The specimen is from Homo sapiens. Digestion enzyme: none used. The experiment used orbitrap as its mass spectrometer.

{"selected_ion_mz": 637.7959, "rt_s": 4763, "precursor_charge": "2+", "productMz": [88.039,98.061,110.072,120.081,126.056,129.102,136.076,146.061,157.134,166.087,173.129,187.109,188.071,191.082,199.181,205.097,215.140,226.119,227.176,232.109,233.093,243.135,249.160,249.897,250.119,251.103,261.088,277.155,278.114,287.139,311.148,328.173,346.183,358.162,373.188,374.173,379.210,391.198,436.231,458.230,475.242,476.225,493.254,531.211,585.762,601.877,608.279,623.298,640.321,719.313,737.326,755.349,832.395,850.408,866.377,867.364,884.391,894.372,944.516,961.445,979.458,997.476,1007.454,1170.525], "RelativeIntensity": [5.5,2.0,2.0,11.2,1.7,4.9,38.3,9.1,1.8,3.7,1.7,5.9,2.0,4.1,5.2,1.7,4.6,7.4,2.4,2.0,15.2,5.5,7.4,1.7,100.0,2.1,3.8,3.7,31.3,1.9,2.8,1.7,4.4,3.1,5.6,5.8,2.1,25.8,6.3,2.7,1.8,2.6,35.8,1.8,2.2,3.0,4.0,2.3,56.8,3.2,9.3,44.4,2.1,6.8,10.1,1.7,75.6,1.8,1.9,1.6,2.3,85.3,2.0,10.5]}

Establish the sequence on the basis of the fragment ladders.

The precursor ion at m/z 637.7959 carries charge 2+, so its neutral mass is 1273.577 Da.

y series, read from the C-terminus, starting from water plus a proton (19.018):
y1 166.087: +147.069 = F
y3 379.210: +213.123 = a gap (could be G + R, or N + V, in either order)
y4 436.231: +57.021 = G
y5 493.254: +57.023 = G
y6 640.321: +147.067 = F
y7 755.349: +115.028 = D
y8 884.391: +129.042 = E
y9 997.476: +113.085 = L/I
Subtract the last y ion from the whole peptide (MH+): 277.11 = a gap (could be N + Y, in either order)

The b ladder begins at 1.007 (a proton) and is read from the N-terminus:
b2 278.114: +277.107 = a gap (could be N + Y, in either order)
b3 391.198: +113.084 = L/I

These singly charged ions give only part of the sequence: (277.107 Da)LEDFGG(213.123 Da)F. L is written for L/I.

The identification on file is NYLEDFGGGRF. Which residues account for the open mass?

277.107 = NY (calculated 277.106)
213.123 = GR (calculated 213.123)
Whole peptide: calculated 1273.573 Da, measured 1273.577.

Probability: 99%
Marked peaks:
88.039  D immonium
120.081  F immonium
136.076  Y immonium
166.087  y1
205.097  FG internal
215.140  LE-CO internal
243.135  LE internal
249.160  YL-CO internal
250.119  a2
261.088  b2-NH3
277.155  YL internal
278.114  b2
328.173  GGGR internal
358.162  LED internal
373.188  b3-H2O
374.173  b3-NH3
379.210  y3
391.198  b3
436.231  y4
476.225  y5-NH3
493.254  y5
623.298  y6-NH3
640.321  y6
755.349  y7
866.377  y8-H2O
867.364  y8-NH3
884.391  y8
979.458  y9-H2O
997.476  y9